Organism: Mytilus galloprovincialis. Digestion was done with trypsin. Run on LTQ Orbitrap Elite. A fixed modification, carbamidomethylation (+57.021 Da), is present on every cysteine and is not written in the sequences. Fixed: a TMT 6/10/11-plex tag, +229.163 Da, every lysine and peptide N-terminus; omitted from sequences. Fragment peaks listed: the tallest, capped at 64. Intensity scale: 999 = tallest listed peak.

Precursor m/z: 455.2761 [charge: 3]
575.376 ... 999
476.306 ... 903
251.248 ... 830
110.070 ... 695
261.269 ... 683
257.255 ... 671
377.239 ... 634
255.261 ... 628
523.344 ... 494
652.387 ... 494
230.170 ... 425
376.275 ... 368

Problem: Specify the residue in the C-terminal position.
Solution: Lysine, written K.

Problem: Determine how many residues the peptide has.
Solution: It has 7 residues.

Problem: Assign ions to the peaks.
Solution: y1 = 376.275, y2 = 523.344, y3 = 652.387, b1 = 377.239, b2 = 476.306, b3 = 575.376, imm. H = 110.070, tag ion = 230.170

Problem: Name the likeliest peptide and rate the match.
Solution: {"FVVHEFK": 0.99}

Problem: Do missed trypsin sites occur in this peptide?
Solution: Missed sites: 0.